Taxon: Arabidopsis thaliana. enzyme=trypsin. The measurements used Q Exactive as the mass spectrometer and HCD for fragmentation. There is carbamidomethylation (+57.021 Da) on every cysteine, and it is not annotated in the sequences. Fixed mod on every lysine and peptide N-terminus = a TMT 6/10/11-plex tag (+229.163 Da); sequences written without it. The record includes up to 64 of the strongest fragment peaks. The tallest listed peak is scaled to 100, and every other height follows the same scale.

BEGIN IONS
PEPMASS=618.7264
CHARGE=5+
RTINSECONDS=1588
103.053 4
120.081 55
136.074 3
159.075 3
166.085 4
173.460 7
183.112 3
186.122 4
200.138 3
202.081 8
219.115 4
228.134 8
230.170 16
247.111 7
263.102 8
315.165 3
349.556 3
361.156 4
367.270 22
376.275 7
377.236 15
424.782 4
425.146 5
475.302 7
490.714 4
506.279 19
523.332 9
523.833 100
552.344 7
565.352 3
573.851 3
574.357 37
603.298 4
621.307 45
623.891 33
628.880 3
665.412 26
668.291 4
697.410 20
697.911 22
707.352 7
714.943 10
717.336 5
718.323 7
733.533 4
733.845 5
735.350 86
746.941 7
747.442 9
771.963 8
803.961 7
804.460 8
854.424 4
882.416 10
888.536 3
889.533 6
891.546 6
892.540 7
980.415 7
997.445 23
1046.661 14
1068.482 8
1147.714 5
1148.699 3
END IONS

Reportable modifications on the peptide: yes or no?
Yes, it bears oxidation on M14.

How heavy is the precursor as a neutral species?
That works out to 3088.596 Da: (m/z − 1.00728) × 5.

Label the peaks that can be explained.
mz,ion
120.081,imm(F)
200.138,internal NL-28
202.081,internal SN
219.115,internal VM[+15.9949]-28
228.134,internal NL
230.170,intact tag
247.111,internal VM[+15.9949]
263.102,internal FD
315.165,internal SNL
349.556,y5^3+
361.156,internal NVM[+15.9949]
367.270,y2^2+
376.275,y1
377.236,b1
424.782,y3^2+
475.302,y4^2+
506.279,b2
523.833,y5^2+
565.352,y6-18^2+
574.357,y6^2+
603.298,b3-18
621.307,b3
623.891,y7^2+
665.412,y8-64^2+
697.410,y8^2+
697.911,y8^2+ M+1
707.352,a4
714.943,y9-64^2+
717.336,b4-18
718.323,b4-17
733.533,y2
735.350,b4
746.941,y9^2+
747.442,y9^2+ M+1
771.963,y10-64^2+
803.961,y10^2+
804.460,y10^2+ M+1
854.424,a5
882.416,b5
980.415,b6-17
997.445,b6
1046.661,y5
1068.482,b7
1147.714,y6

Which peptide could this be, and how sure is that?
{"FEDNFDATSNLNVM[+15.9949]VTPTDKK": "99%"}

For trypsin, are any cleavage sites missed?
It contains 1, located after K20.

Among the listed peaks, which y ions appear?
y1, y2, y3, y4, y5, y6, y7, y8, y9 and y10.

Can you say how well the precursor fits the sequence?
-1.3 ppm, based on a calculated m/z of 618.7272.

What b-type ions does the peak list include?
b1, b2, b3, b4, b5, b6 and b7.